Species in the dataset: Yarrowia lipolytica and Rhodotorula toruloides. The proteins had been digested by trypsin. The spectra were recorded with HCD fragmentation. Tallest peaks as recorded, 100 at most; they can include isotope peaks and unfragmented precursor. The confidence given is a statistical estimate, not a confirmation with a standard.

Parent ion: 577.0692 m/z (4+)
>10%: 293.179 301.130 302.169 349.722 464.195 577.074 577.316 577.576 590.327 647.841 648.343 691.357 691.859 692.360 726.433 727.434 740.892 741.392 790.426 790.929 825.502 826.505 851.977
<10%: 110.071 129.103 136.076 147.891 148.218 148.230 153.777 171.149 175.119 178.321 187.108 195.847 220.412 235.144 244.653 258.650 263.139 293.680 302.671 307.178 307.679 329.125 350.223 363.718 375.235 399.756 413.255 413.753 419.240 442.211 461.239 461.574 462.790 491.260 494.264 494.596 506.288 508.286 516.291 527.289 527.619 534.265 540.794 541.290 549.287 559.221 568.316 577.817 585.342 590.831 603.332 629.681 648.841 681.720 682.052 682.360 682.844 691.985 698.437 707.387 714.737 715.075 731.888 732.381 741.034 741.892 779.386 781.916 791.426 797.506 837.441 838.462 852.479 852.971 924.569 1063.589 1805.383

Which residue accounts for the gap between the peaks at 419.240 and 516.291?
The match is proline (P): gap 97.051, residue mass 97.053.

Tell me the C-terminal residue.
Arginine (R).

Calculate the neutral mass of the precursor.
2304.248 Da, the result of (m/z minus 1.00728) times 4.

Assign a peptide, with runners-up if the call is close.
YVRPPIVVSDVSRPHPMTVR
Match probability: 0.99
Other contenders: none in contention

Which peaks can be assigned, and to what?
175.12 y1, 375.24 y3, 603.33 y5, 302.17 y5++, 837.44 y7, 540.79 y9++, 590.33 y10++, 647.84 y11++, 691.36 y12++, 461.24 y12+++, 740.89 y13++, 494.26 y13+++, 790.43 y14++, 527.29 y14+++, 629.68 y17+++, 681.72 y18+++, 714.74 y19+++, 263.14 b2, 419.24 b3, 516.29 b4, 258.65 b4++, 307.18 b5++, 726.43 b6, 363.72 b6++, 825.50 b7, 413.26 b7++, 924.57 b8, 462.79 b8++, 851.98 b15++, 568.32 b15+++, 682.36 y12-H2O++, 682.84 y12-NH3++, 731.89 y13-H2O++, 781.92 y14-NH3++, 838.46 y15-NH3++, 235.14 a2, 698.44 a6, 797.51 a7, 577.07 prec++++, 187.11 int VS, 110.07 imm. H, 136.08 imm. Y, 302.67 y5++ M+1, 307.68 b5++ M+1, 413.75 b7++ M+1, 461.57 y12+++ M+1, 494.60 y13+++ M+1, 527.62 y14+++ M+1, 590.83 y10++ M+1, 648.34 y11++ M+1, 648.84 y11++ M+2, 682.05 y18+++ M+1, 691.86 y12++ M+1, 692.36 y12++ M+2, 715.08 y19+++ M+1, 727.43 b6 M+1, 741.39 y13++ M+1, 741.89 y13++ M+2, 790.93 y14++ M+1, 791.43 y14++ M+2, 826.51 b7 M+1, 852.48 b15++ M+1

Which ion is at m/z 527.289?
The annotation at m/z 527.289 is y14+++, which stands for the last 14 residues (VVSDVSRPHPMTVR), charge 3+.

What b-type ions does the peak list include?
b2, b3, b4, b5, b6, b7, b8 and b15.

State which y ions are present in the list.
y1, y3, y5, y7, y9, y10, y11, y12, y13, y14, y17, y18 and y19.

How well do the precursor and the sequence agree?
Using the theoretical m/z of 577.0704, one obtains an error of -2.1 ppm.